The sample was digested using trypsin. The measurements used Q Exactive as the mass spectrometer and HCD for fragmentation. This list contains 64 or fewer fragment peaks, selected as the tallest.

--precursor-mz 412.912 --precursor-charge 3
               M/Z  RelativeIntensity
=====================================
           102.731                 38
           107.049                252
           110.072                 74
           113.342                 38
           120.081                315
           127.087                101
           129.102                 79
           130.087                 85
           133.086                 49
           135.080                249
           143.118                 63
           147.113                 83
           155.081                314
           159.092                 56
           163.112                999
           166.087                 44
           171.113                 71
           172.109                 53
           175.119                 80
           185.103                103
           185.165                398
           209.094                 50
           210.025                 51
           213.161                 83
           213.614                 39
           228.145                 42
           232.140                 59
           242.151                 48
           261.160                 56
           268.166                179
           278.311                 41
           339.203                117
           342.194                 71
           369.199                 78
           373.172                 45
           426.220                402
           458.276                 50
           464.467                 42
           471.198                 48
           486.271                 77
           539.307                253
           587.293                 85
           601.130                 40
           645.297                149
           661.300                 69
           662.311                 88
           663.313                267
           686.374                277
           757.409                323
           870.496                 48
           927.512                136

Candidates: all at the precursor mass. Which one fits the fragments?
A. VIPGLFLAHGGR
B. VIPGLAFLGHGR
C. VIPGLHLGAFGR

Choice B (VIPGLAFLGHGR).

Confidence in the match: 99%
Ion assignments: Imm-H at 110.072 | Imm-F at 120.081 | y1 at 175.119 | y3^2 at 185.103 | a2 at 185.165 | b2 at 213.161 | y4^2 at 213.614 | y2 at 232.140 | int GLA at 242.151 | int IPG at 268.166 | int PGLA at 339.203 | y10^3 at 342.194 | y3 at 369.199 | y4 at 426.220 | int PGLAF at 486.271 | y5 at 539.307 | y6 at 686.374 | y7 at 757.409 | y8 at 870.496 | y9 at 927.512